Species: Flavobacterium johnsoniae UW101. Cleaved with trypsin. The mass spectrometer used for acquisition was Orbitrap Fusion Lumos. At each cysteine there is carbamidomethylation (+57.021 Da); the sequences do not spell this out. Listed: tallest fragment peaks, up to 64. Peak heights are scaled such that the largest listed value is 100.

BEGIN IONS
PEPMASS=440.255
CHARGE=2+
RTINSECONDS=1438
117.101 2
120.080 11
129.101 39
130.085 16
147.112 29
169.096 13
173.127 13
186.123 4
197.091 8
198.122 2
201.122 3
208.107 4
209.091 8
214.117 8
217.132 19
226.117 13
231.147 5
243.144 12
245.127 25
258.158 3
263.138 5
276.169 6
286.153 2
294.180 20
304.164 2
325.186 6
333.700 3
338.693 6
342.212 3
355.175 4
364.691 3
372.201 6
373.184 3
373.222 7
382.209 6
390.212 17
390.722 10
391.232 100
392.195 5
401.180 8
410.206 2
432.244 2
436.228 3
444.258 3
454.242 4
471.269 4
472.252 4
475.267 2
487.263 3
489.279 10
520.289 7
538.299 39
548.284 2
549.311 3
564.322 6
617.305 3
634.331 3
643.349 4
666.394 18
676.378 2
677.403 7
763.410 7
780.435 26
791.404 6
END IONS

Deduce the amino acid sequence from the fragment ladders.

With m/z 440.255 and charge 2+, the precursor has a neutral mass of 878.495 Da.

Reading from the C-terminal end, the y series starts at water plus a proton (19.018):
y1 147.112: +128.094 = K
y2 294.180: +147.068 = F
y3 391.232: +97.052 = P
y4 538.299: +147.067 = F
y5 666.394: +128.095 = K
y6 780.435: +114.041 = N
From the last y ion to the intact peptide (MH+): 99.07 = V

The b ladder begins at 1.007 (a proton) and is read from the N-terminus:
b2 214.117: +213.110 = a gap that fits G + R, or N + V (order open)
b3 342.212: +128.095 = K
b4 489.279: +147.067 = F
Gap from the last b ion to MH+ - H2O: 372.21 = a gap of unknown composition

The matched sequence, VNKFPFK, has a theoretical mass of 878.501 Da.

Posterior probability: 99%
Peak assignments: 120.080 imm F; 129.101 y1-H2O; 130.085 y1-NH3; 147.112 y1; 186.123 a2; 197.091 b2-NH3; 214.117 b2; 217.132 internal FP-CO; 243.144 internal NK; 245.127 internal FP; 276.169 y2-H2O; 294.180 y2; 325.186 b3-NH3; 333.700 y5++; 342.212 b3; 373.222 y3-H2O; 382.209 y6-NH3++; 390.212 internal NKF; 390.722 y6++; 391.232 y3; 392.195 internal FPF; 471.269 b4-H2O; 472.252 b4-NH3; 487.263 internal NKFP; 489.279 b4; 520.289 y4-H2O; 538.299 y4; 666.394 y5; 763.410 y6-NH3; 780.435 y6